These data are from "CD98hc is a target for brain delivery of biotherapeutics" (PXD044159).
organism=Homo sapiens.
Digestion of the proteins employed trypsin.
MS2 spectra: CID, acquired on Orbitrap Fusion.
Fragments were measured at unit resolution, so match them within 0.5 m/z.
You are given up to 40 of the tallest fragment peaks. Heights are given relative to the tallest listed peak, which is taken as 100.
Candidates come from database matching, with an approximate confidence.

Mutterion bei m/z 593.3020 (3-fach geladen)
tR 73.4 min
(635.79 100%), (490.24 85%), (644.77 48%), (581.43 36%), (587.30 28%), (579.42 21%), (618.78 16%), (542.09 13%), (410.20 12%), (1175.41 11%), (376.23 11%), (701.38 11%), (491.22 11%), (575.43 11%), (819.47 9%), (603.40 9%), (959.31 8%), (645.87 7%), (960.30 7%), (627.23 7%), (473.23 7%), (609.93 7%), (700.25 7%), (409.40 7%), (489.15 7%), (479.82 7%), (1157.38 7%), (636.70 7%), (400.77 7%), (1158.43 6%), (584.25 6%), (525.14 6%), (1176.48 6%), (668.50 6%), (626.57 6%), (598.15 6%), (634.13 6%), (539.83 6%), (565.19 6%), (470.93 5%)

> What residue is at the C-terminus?
Lysine (K)

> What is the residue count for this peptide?
Residue count: 14.

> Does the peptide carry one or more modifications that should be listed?
Yes, this peptide carries a TMT 6/10/11-plex tag on K14.

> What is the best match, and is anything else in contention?
QNADISAMQDTINK(tmt)
Estimated confidence: 0.99

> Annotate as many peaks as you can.
376.23 -> y(1); 410.20 -> y(5)++; 473.23 -> y(2)-NH3; 490.24 -> y(2); 491.22 -> y(2) iso1; 525.14 -> b(5)-NH3; 539.83 -> y(7)++; 542.09 -> b(5); 575.43 -> y(8)++; 579.42 -> b(11)-H2O++; 587.30 -> p-H2O+++; 603.40 -> y(3); 609.93 -> y(9)-H2O++; 618.78 -> y(9)++; 635.79 -> b(12)-H2O++; 644.77 -> b(12)++; 700.25 -> b(7); 819.47 -> y(5); 959.31 -> b(9); 1157.38 -> b(11)-H2O; 1175.41 -> b(11); 1176.48 -> b(11) iso1

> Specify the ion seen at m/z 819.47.
m/z 819.47 is due to y(5), that is, the last 5 residues (DTINK), charge 1+.

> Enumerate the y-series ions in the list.
y1, y2, y3, y5, y7, y8 and y9.